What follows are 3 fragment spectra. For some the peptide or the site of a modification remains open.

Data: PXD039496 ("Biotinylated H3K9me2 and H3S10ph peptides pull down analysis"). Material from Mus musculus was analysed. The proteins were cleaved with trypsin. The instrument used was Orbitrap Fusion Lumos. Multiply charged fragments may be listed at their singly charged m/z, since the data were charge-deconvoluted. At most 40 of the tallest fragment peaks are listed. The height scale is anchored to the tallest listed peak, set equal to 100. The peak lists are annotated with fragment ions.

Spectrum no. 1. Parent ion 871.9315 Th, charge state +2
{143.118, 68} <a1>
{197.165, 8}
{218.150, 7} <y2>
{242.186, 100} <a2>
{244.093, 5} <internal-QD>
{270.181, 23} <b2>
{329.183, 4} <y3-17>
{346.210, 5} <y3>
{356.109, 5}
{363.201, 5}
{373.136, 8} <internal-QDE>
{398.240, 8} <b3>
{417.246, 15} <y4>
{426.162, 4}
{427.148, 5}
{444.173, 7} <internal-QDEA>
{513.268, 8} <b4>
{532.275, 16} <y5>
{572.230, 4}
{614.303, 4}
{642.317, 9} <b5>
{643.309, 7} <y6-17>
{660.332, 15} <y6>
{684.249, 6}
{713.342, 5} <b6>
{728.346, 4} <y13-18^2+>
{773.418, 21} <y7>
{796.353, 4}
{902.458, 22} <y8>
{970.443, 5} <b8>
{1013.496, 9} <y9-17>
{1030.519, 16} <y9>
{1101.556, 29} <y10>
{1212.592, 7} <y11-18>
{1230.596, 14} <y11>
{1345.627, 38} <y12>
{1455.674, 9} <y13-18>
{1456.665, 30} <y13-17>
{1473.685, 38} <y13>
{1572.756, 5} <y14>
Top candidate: (+57.02)-LVQDEAQELQDAQAK
Estimated probability: 75%
Other contenders: something unlisted (confidence 25%)

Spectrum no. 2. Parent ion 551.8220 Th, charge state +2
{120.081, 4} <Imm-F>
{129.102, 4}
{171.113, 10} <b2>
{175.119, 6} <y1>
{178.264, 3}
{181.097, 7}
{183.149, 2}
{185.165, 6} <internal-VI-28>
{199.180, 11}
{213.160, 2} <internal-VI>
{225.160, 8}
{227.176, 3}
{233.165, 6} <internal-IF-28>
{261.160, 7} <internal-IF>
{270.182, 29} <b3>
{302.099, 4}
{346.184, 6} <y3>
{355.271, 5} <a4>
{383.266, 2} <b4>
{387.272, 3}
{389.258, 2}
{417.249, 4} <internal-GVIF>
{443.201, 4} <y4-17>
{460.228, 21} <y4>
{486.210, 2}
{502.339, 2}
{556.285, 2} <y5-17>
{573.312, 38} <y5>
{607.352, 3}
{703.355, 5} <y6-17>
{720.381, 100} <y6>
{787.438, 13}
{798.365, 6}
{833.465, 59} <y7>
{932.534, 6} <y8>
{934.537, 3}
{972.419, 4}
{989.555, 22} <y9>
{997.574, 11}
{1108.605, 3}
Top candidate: LGVIFLNGNR
Estimated probability: 99%
Monoisotopic mass: 1101.6295 Da
Intensity explained: 79%
Bonds covered: 8 of 9
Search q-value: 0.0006
Protein match: Melanoma-associated antigen B4 (Mageb4, A2A9R3)
Species: Mus musculus
Cleavage: one end was not made by the enzyme

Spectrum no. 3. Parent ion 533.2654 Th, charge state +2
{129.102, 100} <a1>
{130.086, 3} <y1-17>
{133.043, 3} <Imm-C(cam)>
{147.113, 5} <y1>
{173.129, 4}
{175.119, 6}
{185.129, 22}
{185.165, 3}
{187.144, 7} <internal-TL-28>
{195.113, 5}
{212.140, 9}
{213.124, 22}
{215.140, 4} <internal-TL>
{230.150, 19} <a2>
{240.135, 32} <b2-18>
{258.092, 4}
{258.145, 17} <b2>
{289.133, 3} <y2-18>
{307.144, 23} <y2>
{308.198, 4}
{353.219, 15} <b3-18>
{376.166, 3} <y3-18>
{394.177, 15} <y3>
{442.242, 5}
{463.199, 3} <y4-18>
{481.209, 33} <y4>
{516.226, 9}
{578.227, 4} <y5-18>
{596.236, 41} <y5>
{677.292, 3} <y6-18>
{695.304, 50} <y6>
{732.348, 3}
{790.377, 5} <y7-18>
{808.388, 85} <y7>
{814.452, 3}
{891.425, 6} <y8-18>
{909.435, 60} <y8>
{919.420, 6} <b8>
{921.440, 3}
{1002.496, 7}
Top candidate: (+57.02)-VTLVDSSC(+57.02)K
Estimated probability: 85%
Other contenders: something unlisted (confidence 15%)
Monoisotopic mass: 1064.5172 Da
Intensity explained: 84%
Bonds covered: 8 of 8
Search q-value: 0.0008
Protein match: Melanoma-associated antigen B4 (Mageb4, A2A9R3)
Species: Mus musculus